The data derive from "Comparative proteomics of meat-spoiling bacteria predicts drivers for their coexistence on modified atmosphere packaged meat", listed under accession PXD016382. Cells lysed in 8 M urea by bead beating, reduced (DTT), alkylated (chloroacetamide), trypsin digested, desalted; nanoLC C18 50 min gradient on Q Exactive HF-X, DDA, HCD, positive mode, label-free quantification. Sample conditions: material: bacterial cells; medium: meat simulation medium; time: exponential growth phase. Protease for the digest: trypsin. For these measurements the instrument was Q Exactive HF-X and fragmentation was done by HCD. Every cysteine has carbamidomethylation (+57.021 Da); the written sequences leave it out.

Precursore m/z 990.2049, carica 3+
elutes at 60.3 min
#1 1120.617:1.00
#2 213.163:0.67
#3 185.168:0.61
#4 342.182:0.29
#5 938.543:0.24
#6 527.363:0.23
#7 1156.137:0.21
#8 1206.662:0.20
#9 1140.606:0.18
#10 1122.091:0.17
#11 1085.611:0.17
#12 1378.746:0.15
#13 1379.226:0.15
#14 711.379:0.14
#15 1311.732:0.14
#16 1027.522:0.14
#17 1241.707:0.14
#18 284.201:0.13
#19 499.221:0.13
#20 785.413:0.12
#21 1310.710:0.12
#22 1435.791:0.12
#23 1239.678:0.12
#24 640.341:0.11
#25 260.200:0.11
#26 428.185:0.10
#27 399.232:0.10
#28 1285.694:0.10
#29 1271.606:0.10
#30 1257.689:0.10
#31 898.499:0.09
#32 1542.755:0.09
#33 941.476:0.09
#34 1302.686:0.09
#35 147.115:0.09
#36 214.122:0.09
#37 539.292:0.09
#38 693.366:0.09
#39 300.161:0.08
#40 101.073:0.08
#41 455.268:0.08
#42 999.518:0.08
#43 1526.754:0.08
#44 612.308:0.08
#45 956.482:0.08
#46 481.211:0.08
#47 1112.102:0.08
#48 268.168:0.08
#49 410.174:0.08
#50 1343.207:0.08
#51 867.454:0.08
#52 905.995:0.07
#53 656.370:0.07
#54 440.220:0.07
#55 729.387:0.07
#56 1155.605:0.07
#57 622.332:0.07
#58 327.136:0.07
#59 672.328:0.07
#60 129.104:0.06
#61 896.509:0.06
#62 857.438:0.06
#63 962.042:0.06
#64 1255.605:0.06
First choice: VLADGTTAPGYIFNLGHGVFPEANPAVIK [0.99]
Calculated monoisotopic mass: 2967.5494 Da
Error: +14.6 ppm
Bond coverage: 14 of 28
Protein's organism: Brochothrix thermosphacta
Measured neutral mass: 2967.593 Da
Order not fixed by the main ion series: V1-L2, G5-T6, P9-Y11, I12-L15, G16-H17, G18-V19, P21-N24, P25-V27
Fragment matches:
#1 1120.617:1.00 [y21++]
#2 213.163:0.67 [b2+]
#3 185.168:0.61 [a2+]
#4 342.182:0.29 [n/a]
#5 938.543:0.24 [y9+]
#6 527.363:0.23 [y5+]
#7 1156.137:0.21 [y22++]
#8 1206.662:0.20 [y23++]
#9 1140.606:0.18 [n/a]
#10 1122.091:0.17 [n/a]
#11 1085.611:0.17 [y10+]
#12 1378.746:0.15 [n/a]
#13 1379.226:0.15 [n/a]
#14 711.379:0.14 [b8-H2O+]
#15 1311.732:0.14 [n/a]
#16 1027.522:0.14 [n/a]
#17 1241.707:0.14 [y12+]
#18 284.201:0.13 [b3+]
#19 499.221:0.13 [n/a]
#20 785.413:0.12 [n/a]
#21 1310.710:0.12 [n/a]
#22 1435.791:0.12 [y14+]
#23 1239.678:0.12 [n/a]
#24 640.341:0.11 [b7-H2O+]
#25 260.200:0.11 [y2+]
#26 428.185:0.10 [n/a]
#27 399.232:0.10 [b4+]
#28 1285.694:0.10 [y25++]
#29 1271.606:0.10 [n/a]
#30 1257.689:0.10 [n/a]
#31 898.499:0.09 [n/a]
#32 1542.755:0.09 [n/a]
#33 941.476:0.09 [n/a]
#34 1302.686:0.09 [n/a]
#35 147.115:0.09 [y1+]
#36 214.122:0.09 [n/a]
#37 539.292:0.09 [b6-H2O+]
#38 693.366:0.09 [n/a]
#39 300.161:0.08 [internal LAD]
#40 101.073:0.08 [n/a]
#41 455.268:0.08 [n/a]
#42 999.518:0.08 [n/a]
#43 1526.754:0.08 [n/a]
#44 612.308:0.08 [n/a]
#45 956.482:0.08 [n/a]
#46 481.211:0.08 [n/a]
#47 1112.102:0.08 [y21-NH3++]
#48 268.168:0.08 [internal PAV]
#49 410.174:0.08 [n/a]
#50 1343.207:0.08 [y26++]
#51 867.454:0.08 [n/a]
#52 905.995:0.07 [n/a]
#53 656.370:0.07 [n/a]
#54 440.220:0.07 [n/a]
#55 729.387:0.07 [b8+]
#56 1155.605:0.07 [b23-H2O++]
#57 622.332:0.07 [n/a]
#58 327.136:0.07 [n/a]
#59 672.328:0.07 [n/a]
#60 129.104:0.06 [y1-H2O+]
#61 896.509:0.06 [n/a]
#62 857.438:0.06 [n/a]
#63 962.042:0.06 [y18++]
#64 1255.605:0.06 [n/a]
Further peaks fit a co-eluting peptide: VNQIGTLTETFDAIEMAK/2 at m/z 991.02, with b2+ 214.122, b3+ 342.182, b4+ 455.268, y11+ 1255.605, y14+ 1526.754